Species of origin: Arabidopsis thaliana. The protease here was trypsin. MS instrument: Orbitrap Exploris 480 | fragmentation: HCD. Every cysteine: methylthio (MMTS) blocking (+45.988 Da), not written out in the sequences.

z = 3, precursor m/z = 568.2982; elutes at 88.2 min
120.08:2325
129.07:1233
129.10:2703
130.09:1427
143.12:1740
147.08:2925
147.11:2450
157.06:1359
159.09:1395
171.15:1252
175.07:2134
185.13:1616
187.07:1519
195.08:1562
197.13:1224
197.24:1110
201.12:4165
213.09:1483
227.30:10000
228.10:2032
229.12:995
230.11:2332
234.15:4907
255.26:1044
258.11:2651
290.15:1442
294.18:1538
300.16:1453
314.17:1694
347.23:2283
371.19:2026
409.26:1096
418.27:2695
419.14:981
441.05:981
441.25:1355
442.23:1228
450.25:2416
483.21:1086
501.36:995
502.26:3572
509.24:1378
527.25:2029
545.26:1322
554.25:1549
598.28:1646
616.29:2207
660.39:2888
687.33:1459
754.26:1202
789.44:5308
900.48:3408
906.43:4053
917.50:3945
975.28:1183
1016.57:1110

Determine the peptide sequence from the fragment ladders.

Converting the precursor at m/z 568.2982 (3+) to neutral mass gives 1701.873 Da.

With water plus a proton (19.018) as the starting point, the y ladder from the C-terminus reads:
y1 147.11: +128.09 = K
y2 234.15: +87.04 = S
y3 347.23: +113.08 = L/I
y4 418.27: +71.04 = A
y6 660.39: +242.12 = perhaps E + L/I, or K + N, or N + Q (order unknown)
y7 789.44: +129.05 = E
y8 917.50: +128.06 = Q
y9 1016.57: +99.07 = V
Spacing between the final y ion and MH+: 686.31 = a stretch that the mass alone does not identify

The b series goes from the N-terminus, and its starting value is a proton (1.007):
b2 175.07: +174.06 = a mass that would fit S + S
b(n) 545.26: +370.19 = a stretch that the mass alone does not identify
b(n) 616.29: +71.03 = A
b(n) 687.33: +71.04 = A

Result: <gap 174.06><gap 370.19>AAVQE<gap 242.12>ALSK, incomplete where a mass is shown. Each L may be isoleucine.

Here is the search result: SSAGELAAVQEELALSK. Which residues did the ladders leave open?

Gap 174.06 -> SS (174.064)
Gap 370.19 -> AGEL (370.185)
Gap 242.12 -> EL (242.127)
Total: 1701.878 Da calculated, 1701.873 Da from the precursor.

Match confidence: very strong
Marked peaks: 789.44 (y7), 234.15 (y2), 201.12 (y4-17^2+), 917.50 (y8), 900.48 (y8-17), 147.08 (a2), 660.39 (y6), 129.10 (y1-18), 418.27 (y4), 258.11 (int(QE)), 147.11 (y1), 450.25 (y8-18^2+), 230.11 (int(QE-28)), 347.23 (y3), 616.29 (b7), 175.07 (b2), 228.10 (b3-18), 527.25 (b6-18), 371.19 (int(AGEL)), 314.17 (int(ELA)), 598.28 (b7-18), 185.13 (int(LA)), 187.07 (int(GE)), 687.33 (b8), 300.16 (int(GEL)), 130.09 (y1-17), 157.06 (b2-18), 545.26 (b6), 129.07 (int(AG)), 1016.57 (y9)